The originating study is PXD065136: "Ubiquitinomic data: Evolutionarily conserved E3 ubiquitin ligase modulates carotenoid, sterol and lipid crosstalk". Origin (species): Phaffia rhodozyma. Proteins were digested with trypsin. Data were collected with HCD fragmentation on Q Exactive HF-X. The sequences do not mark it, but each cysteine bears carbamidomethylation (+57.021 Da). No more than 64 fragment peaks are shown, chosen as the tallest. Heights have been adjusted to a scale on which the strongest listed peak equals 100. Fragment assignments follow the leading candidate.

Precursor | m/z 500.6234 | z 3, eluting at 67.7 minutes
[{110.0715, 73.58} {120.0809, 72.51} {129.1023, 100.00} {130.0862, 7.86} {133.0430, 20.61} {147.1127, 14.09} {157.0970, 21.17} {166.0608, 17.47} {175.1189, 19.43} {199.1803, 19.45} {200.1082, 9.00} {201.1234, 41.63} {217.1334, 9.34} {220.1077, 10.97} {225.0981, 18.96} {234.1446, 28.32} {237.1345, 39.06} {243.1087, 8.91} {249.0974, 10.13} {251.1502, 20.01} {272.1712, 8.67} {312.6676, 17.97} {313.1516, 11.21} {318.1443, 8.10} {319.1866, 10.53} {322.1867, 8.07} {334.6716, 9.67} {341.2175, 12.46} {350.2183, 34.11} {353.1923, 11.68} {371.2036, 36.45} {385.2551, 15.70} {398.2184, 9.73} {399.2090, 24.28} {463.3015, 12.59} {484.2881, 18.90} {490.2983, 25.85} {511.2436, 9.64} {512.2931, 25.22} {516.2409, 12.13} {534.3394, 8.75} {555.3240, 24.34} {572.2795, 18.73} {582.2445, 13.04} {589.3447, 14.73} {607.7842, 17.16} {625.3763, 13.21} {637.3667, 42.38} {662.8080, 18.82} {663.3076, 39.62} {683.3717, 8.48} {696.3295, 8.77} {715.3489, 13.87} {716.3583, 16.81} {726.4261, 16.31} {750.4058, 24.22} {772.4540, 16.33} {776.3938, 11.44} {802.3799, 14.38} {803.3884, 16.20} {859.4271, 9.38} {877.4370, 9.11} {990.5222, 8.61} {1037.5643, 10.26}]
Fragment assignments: 147.11 y1+, 490.30 y4+, 637.37 y5+, 319.19 y5++, 1037.56 y9+, 237.13 b2+, 350.22 b3+, 463.30 b4+, 534.34 b5+, 129.10 y1-H2O+, 130.09 y1-NH3+, 110.07 immonium H, 120.08 immonium F
Likeliest peptide: VHLIATDIFTNKK (0.99)
Chemical formula: C69H114N18O19; Calculated monoisotopic mass: 1498.8508 Da; Error: -1.6 ppm; Explained intensity: 35%; Bond coverage: 7 of 12; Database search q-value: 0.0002; Protein match: Eukaryotic translation initiation factor 5A (A0A0F7SQT9); Precursor neutral mass: 1498.848 Da; Order not shown by the fragments: V1-H2, T6-I8, T10-K12